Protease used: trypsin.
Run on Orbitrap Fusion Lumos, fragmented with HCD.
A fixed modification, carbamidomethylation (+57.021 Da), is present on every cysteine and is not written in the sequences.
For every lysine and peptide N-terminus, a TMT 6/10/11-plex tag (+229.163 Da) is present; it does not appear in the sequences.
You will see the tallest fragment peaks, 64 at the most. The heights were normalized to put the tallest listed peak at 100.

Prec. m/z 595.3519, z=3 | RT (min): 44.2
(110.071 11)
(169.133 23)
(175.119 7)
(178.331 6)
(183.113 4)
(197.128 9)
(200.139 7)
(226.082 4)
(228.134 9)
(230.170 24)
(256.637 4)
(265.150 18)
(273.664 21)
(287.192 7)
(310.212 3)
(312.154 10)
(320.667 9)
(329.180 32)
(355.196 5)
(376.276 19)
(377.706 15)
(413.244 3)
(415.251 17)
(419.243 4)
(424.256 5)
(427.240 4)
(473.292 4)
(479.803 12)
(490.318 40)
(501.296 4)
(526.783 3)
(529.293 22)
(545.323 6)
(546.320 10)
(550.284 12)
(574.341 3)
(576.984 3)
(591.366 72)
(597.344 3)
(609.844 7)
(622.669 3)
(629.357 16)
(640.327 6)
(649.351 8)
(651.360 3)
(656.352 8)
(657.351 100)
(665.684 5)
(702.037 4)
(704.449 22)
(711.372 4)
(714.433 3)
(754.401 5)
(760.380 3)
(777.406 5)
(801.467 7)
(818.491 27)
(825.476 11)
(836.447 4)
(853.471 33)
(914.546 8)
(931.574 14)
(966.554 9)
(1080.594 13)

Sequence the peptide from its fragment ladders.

The precursor ion at m/z 595.3519 carries charge 3+, so its neutral mass is 1783.034 Da.

y series | from C-terminus | start H2O + H+ (19.018):
y1 376.276: +357.258 = K(+229.16)
y2 490.318: +114.042 = N
y3 591.366: +101.048 = T
y4 704.449: +113.083 = L/I
y5 818.491: +114.042 = N
y6 931.574: +113.083 = L/I
Step from the last y ion to MH+: 852.47 = a stretch that the mass alone does not identify

The b ladder begins at 1.007 (a proton) and is read from the N-terminus:
b1 287.192: +286.185 = G with the terminal +229.16
b2 415.251: +128.059 = Q
b3 529.293: +114.042 = N
b4 657.351: +128.058 = Q
b5 754.401: +97.050 = P
b6 853.471: +99.070 = V
b7 966.554: +113.083 = L/I
b8 1080.594: +114.040 = N

The peptide in the match is GQNQPVLNITNK, at 1783.036 Da by calculation. The masses do not tell L from I, so that choice is not read from the ladders.

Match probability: 99%
Fragment annotation: 169.133: internal PV-CO, 197.128: internal PV, 200.139: internal LN-CO, 228.134: internal LN, 230.170: tag ion, 287.192: b1, 310.212: internal PVL, 329.180: internal NIT, 376.276: y1, 415.251: b2, 424.256: internal PVLN, 473.292: y2-NH3, 490.318: y2, 501.296: a3, 529.293: b3, 574.341: y3-NH3, 591.366: y3, 629.357: a4, 640.327: b4-NH3, 657.351: b4, 704.449: y4, 754.401: b5, 801.467: y5-NH3, 818.491: y5, 825.476: a6, 836.447: b6-NH3, 853.471: b6, 914.546: y6-NH3, 931.574: y6, 966.554: b7, 1080.594: b8